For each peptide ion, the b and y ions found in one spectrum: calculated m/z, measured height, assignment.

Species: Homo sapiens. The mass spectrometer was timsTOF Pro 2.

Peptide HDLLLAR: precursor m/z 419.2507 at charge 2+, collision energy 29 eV
246.1561 51 y2
472.3242 28 y4
479.2613 29 b4
585.4083 52 y5
592.3453 22 b5
700.4352 100 y6

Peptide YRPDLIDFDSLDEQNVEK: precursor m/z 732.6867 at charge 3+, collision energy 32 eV
320.1717 37 b2
489.2667 93 y4
510.7611 97 b8++
532.2514 60 b4
568.2745 63 b9++
611.7906 69 b10++
617.3253 62 y5
645.3355 98 b5
746.3679 62 y6
758.4196 28 b6
861.3948 30 y7
873.4465 39 b7
911.4182 77 b15++
960.9523 100 b16++
974.4789 49 y8
1020.5149 55 b8
1061.5110 9 y9
1135.5419 39 b9
1176.5378 21 y10
1222.5739 38 b10

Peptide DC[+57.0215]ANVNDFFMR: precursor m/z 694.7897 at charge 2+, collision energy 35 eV
276.0649 62 b2
306.1594 55 y2
453.2278 35 y3
560.2133 79 b5
600.2963 57 y4
715.3232 76 y5
789.2832 100 b7
829.3661 65 y6
928.4346 56 y7
936.3516 7 b8
1042.4774 60 y8
1113.5146 15 y9

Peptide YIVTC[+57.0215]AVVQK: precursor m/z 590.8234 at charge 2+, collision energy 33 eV
277.1547 23 b2
374.2398 43 y3
473.3082 35 y4
544.3453 44 y5
637.3014 18 b5
704.3760 24 y6
708.3385 19 b6
805.4236 69 y7
807.4069 31 b7
904.4921 100 y8
906.4753 42 b8
1017.5761 18 y9

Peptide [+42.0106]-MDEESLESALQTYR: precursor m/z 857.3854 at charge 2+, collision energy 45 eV
289.0853 44 b2
338.1823 34 y2
418.1279 46 b3
439.2299 100 y3
547.1705 39 b4
567.2885 22 y4
634.2025 46 b5
680.3726 30 y5
747.2866 10 b6
751.4097 43 y6
838.4418 99 y7
967.4843 52 y8
1080.5684 40 y9
1167.6005 36 y10
1296.6431 28 y11

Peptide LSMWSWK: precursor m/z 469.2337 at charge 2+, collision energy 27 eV
333.1921 100 y2
420.2242 39 y3
606.3035 38 y4
737.3439 29 y5
824.3760 89 y6

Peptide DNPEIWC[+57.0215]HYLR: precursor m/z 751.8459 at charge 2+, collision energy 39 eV
327.1299 60 b3
451.2664 54 y3
456.1725 49 b4
569.2566 44 b5
588.3253 62 y4
748.3559 100 y5
934.4352 88 y6
1047.5193 59 y7
1052.4254 31 b8
1176.5619 69 y8
1273.6146 62 y9

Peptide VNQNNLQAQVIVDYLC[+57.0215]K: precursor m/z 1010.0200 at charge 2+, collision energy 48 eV
342.1772 73 b3
420.2275 46 y3
456.2201 21 b4
570.2631 36 b5
583.2908 100 y4
683.3471 37 b6
698.3178 38 y5
797.3862 32 y6
811.4057 26 b7
882.4428 31 b8
910.4703 24 y7
1009.5387 23 y8
1010.5014 13 b9
1137.5973 27 y9
1208.6344 21 y10
1222.6538 31 b11
1336.6930 26 y11

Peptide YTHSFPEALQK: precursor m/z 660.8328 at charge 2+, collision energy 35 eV
265.1183 31 b2
275.1714 42 y2
388.2554 47 y3
402.1772 27 b3
459.2926 57 y4
489.2092 40 b4
636.2776 45 b5
685.3879 100 y6
733.3304 31 b6
832.4564 54 y7
862.3730 43 b7
919.4883 56 y8
933.4101 39 b8
1046.4941 28 b9
1056.5472 30 y9
1174.5527 5 b10